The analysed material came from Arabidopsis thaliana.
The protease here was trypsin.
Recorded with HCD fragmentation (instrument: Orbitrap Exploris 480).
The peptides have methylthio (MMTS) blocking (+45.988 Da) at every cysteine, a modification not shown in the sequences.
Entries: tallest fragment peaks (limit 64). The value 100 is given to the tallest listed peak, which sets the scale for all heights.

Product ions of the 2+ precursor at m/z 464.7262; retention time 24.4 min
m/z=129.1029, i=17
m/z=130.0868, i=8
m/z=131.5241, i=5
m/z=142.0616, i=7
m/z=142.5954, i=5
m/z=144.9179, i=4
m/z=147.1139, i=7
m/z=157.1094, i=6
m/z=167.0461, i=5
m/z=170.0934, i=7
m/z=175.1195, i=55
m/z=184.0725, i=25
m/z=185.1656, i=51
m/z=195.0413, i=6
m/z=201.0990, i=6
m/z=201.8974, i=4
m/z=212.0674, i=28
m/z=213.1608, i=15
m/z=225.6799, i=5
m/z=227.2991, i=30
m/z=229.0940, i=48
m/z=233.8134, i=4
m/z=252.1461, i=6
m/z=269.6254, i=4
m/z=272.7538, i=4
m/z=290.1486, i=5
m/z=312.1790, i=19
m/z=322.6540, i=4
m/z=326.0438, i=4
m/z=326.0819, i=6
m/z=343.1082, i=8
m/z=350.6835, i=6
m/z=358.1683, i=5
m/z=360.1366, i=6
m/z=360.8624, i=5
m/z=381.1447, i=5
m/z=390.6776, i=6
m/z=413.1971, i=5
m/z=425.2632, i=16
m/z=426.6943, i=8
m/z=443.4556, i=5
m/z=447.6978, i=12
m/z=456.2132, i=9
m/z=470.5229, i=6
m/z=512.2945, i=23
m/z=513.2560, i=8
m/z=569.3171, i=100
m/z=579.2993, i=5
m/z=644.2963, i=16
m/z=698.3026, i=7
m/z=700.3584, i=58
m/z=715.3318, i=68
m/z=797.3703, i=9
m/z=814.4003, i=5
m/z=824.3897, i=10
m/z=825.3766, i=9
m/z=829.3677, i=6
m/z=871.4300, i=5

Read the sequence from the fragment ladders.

In neutral form, the 2+ precursor at m/z 464.7262 has a mass of 927.438 Da.

y fragments, read from the C-terminus, starting with one water and one proton (19.018):
y1 175.1195: +156.1017 = R
y2 312.1790: +137.0595 = H
y3 425.2632: +113.0842 = L/I
y4 512.2945: +87.0313 = S
y5 569.3171: +57.0226 = G
y6 700.3584: +131.0413 = M
y7 814.4003: +114.0419 = N
Gap from the last y ion to MH+: 114.04 = N

b series from the N-terminal end, starting value H+ (1.007):
b2 229.0940: +228.0867 = a gap (could be M + P, or N + N, in either order)
b3 360.1366: +131.0426 = M

The spectrum matches NNMGSLHR, whose calculated mass is 927.434 Da. The ladders do not distinguish L from I.

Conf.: 99%
Peak identities:
- 175.1195: y1
- 312.1790: y2
- 425.2632: y3
- 512.2945: y4
- 569.3171: y5
- 700.3584: y6
- 350.6835: y6++
- 814.4003: y7
- 229.0940: b2
- 360.1366: b3
- 157.1094: y1-H2O
- 797.3703: y7-NH3
- 212.0674: b2-NH3
- 343.1082: b3-NH3
- 201.0990: a2
- 456.2132: precursor-NH3++